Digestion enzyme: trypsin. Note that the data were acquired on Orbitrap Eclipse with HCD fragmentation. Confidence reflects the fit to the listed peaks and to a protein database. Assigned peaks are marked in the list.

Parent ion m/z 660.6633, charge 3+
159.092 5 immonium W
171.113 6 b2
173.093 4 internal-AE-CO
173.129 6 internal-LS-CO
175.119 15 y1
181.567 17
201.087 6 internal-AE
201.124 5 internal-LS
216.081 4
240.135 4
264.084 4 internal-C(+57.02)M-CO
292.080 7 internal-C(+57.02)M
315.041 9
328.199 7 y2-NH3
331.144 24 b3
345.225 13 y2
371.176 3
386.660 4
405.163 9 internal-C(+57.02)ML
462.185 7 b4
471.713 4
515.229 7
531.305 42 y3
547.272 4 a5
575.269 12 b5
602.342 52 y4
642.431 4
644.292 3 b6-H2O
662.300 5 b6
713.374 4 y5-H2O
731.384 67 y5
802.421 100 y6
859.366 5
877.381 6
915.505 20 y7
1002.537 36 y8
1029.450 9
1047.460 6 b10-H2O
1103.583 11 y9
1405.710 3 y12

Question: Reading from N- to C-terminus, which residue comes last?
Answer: Arginine (R).

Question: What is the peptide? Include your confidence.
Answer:
1. AVC(+57.02)MLSNTTSIAEAWK(+42.01)R - near certain

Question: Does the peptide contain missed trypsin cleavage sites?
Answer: The peptide contains none.